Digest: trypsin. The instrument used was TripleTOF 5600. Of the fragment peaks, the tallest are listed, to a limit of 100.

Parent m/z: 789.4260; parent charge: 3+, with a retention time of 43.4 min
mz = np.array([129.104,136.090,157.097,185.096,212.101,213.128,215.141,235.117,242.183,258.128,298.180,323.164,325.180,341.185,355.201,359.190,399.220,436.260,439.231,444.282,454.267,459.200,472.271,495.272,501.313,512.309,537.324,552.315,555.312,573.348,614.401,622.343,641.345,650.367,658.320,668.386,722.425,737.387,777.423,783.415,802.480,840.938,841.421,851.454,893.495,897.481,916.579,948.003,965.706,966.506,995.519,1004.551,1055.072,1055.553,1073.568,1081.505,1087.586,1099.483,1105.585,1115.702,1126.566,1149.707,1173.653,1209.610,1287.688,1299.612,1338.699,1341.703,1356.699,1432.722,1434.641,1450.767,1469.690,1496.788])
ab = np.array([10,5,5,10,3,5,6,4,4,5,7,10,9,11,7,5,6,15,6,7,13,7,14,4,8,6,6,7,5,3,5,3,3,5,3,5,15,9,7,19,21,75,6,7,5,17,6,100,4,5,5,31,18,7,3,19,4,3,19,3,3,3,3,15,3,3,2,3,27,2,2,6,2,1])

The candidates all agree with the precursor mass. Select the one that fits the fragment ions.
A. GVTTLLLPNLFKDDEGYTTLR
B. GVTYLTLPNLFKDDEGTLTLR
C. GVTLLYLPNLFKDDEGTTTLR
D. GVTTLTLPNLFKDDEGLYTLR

D, which is GVTTLTLPNLFKDDEGLYTLR.

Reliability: 99%
Fragment annotation:
552.315  y4+
722.425  y6+
851.454  y7+
966.506  y8+
1081.505  y9+
1209.610  y10+
1356.699  y11+
840.938  y14++
897.481  y15++
948.003  y16++
1004.551  y17++
1055.072  y18++
1105.585  y19++
157.097  b2+
359.190  b4+
472.271  b5+
136.090  y2-NH3++
995.519  y17-H2O++
341.185  b4-H2O+
454.267  b5-H2O+
555.312  b6-H2O+
668.386  b7-H2O+
1087.586  b20-H2O++
129.104  a2+
444.282  a5+
783.415  precursor-H2O+++
215.141  internal-TL